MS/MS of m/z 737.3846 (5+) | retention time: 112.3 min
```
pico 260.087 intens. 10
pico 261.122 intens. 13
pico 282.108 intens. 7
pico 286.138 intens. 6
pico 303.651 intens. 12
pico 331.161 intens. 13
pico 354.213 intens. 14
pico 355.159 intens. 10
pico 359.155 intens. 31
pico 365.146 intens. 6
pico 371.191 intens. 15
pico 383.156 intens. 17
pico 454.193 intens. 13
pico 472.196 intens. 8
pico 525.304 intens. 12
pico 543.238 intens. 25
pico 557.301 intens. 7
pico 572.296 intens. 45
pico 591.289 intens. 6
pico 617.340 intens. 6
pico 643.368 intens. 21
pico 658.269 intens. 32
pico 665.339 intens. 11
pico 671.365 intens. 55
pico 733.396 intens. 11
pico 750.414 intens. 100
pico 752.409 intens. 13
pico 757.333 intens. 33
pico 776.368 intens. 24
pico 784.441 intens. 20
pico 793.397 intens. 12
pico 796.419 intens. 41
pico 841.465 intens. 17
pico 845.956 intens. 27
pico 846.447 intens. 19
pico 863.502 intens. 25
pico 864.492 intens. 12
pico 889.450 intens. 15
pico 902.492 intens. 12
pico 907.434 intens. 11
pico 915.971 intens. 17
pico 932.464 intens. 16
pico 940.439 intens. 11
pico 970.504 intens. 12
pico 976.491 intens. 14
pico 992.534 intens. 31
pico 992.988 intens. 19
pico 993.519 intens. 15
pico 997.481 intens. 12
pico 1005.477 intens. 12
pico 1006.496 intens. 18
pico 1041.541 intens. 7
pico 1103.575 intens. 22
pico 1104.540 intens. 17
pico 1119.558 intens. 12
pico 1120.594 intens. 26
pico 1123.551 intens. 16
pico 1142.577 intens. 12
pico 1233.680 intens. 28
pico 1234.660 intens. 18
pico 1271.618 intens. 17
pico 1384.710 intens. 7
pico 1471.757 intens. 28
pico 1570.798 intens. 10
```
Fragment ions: 260.087 internal DSG, 282.108 b3-18, 286.138 internal PST, 331.161 internal STAA, 354.213 internal PQK, 359.155 internal TAAD, 371.191 internal IQE, 383.156 b4-18, 454.193 b5-18, 472.196 b5, 525.304 y4, 543.238 b6, 591.289 internal PHDQL, 617.340 y10^2, 658.269 b7, 733.396 y6-17, 750.414 y6, 757.333 b8, 796.419 y14^2, 845.956 y15^2, 863.502 y7, 902.492 y16^2, 940.439 b18^2, 992.534 y8, 1103.575 y9-17, 1104.540 b11, 1120.594 y9, 1233.680 y10, 1570.798 y28^2
Best hit: DPSTAADVFSLPHDQLGQLVDSGVIQEIPQKYSK 0.90
Formula: C163H256N42O55
Theoretical neutral mass: 3681.8526 Da
Precursor error: +9.2 ppm
Matched intensity: 52%
Bond coverage: 14 of 33
Probably co-isolated: RLGMNVLGYDPYVSIETAWNISSHVK/4 at m/z 738.13, with 557.301 y5, 572.296 b5, 671.365 b6, 784.441 b7, 841.465 b8, 970.504 y8, 1041.541 y9, 1119.558 b10, 1384.710 y12, 1471.757 y13

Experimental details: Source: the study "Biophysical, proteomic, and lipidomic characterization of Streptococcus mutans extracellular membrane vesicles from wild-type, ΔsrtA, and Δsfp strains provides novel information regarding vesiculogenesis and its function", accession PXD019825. Species sampled: Streptococcus mutans serotype C. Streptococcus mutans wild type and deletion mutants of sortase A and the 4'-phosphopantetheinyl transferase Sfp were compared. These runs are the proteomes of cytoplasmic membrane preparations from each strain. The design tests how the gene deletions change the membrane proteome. The sample: material: cytoplasmic membrane; medium: Terleckyj defined medium; genotype: srtA deletion. Protein digestion was performed with trypsin. Instrument | Q Exactive HF.